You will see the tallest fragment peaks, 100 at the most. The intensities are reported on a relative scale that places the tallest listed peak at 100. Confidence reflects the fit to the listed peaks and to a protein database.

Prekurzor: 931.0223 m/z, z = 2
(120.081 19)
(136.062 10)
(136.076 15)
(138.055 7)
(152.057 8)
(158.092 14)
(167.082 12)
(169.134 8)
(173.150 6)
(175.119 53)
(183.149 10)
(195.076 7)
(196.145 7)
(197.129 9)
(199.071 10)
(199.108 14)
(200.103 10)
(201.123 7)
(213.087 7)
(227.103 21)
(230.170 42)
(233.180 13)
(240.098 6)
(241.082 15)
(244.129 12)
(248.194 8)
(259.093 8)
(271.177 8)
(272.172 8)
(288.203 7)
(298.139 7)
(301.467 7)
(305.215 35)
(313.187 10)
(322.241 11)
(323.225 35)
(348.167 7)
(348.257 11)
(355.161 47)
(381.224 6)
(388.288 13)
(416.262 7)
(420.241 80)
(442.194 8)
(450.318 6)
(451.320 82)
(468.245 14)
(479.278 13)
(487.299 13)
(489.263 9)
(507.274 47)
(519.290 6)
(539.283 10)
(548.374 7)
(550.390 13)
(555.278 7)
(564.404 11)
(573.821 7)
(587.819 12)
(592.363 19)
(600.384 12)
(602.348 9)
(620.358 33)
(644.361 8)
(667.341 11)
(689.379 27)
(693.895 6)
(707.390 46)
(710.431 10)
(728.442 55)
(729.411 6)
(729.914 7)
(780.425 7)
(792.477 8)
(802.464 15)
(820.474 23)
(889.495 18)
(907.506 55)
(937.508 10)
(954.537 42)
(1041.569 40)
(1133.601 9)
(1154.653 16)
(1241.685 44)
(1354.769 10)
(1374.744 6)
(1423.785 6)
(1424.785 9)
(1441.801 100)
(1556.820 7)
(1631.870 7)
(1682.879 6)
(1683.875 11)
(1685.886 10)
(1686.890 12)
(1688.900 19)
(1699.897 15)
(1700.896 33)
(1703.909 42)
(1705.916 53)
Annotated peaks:
- 158.09: y1-NH3
- 175.12: y1
- 199.11: int PE-CO
- 200.10: int AQ
- 201.12: int SI
- 227.10: int PE
- 271.18: y2-NH3
- 288.20: y2
- 305.22: tag ion
- 313.19: int QLA
- 355.16: int PEQ
- 416.26: y3
- 420.24: b1
- 442.19: int SPEQ
- 468.25: int PEQL
- 479.28: a2
- 487.30: y4
- 489.26: b2-H2O
- 507.27: b2
- 539.28: int PEQLA
- 592.36: a3
- 600.38: y5
- 602.35: b3-H2O
- 620.36: b3
- 667.34: int PEQLAQ
- 689.38: b4-H2O
- 707.39: b4
- 728.44: y6
- 792.48: a5
- 802.46: b5-H2O
- 820.47: b5
- 889.50: b6-H2O
- 907.51: b6
- 937.51: y8-NH3
- 954.54: y8
- 1041.57: y9
- 1133.60: b8
- 1154.65: y10
- 1241.69: y11
- 1354.77: y12
- 1374.74: b10
- 1423.79: y13-H2O
- 1424.79: y13-NH3
- 1441.80: y13
- 1556.82: b12-NH3
Peptide call: [TMTpro]-DSISLSPEQLAQLR
Confidence: 99%
Other contenders: nothing close
Molecular formula: C74[13C]7H138N20[15N]2O27; Precursor error: +1.2 ppm; Matched intensity: 59%; Backbone bonds with an ion: 12 of 13; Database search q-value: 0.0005; Precursor neutral mass: 1860.030 Da

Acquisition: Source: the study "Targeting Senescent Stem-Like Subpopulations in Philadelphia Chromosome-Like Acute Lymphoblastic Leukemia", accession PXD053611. Organism of origin: Mus musculus. Digested with trypsin. Instrument used: Q Exactive HF. Fragmentation used: HCD.